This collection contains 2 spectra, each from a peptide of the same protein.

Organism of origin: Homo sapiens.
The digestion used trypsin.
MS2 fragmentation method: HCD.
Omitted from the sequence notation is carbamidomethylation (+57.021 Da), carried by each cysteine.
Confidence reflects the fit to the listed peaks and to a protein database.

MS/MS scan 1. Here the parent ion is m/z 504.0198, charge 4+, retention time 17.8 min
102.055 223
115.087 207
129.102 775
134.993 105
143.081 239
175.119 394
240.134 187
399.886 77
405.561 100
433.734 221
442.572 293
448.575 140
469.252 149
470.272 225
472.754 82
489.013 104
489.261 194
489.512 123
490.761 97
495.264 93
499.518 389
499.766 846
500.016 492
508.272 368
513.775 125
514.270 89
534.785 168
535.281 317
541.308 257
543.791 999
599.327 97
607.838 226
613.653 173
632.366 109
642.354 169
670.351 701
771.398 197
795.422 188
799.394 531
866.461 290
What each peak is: 175.119 y1 | 472.754 y7²⁺ | 508.272 y8²⁺ | 543.791 y9²⁺ | 607.838 y10²⁺ | 405.561 y10³⁺ | 448.575 y11³⁺ | 470.272 b4 | 541.308 b5 | 670.351 b6 | 799.394 b7 | 499.766 b9²⁺ | 535.281 b10²⁺ | 613.653 b16³⁺ | 534.785 y9-H2O²⁺ | 490.761 b9-H2O²⁺ | 642.354 a6 | 771.398 a7 | 499.518 p-H2O⁴⁺ | 115.087 internal AA-CO | 143.081 internal AA | 102.055 imm E
Peptide: ARIEAEEKAAAQERERR (prob. 99%)

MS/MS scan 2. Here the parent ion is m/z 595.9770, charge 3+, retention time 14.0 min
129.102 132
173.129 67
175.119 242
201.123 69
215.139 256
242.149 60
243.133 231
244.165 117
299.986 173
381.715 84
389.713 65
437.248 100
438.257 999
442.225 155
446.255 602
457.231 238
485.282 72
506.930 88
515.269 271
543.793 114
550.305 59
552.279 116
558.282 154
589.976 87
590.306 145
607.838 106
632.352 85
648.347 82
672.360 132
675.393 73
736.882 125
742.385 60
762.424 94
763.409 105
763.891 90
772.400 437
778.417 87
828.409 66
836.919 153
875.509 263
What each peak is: 175.119 y1 | 543.793 y9²⁺ | 607.838 y10²⁺ | 672.360 y11²⁺ | 736.882 y12²⁺ | 772.400 y13²⁺ | 515.269 y13³⁺ | 836.919 y14²⁺ | 558.282 y14³⁺ | 243.133 b2 | 457.231 b9²⁺ | 763.891 y13-NH3²⁺ | 828.409 y14-NH3²⁺ | 215.139 a2 | 589.976 p-H2O³⁺ | 590.306 p-NH3³⁺
Peptide: IEAEEKAAAQERERR (prob. 99%)

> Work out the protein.
Caldesmon (CALD1, Q05682).

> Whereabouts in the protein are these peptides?
ARIEAEEKAAAQERERR (293-309), IEAEEKAAAQERERR (295-309).

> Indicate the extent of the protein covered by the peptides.
The peptides cover 17 of the 793 residues, i.e. 2%.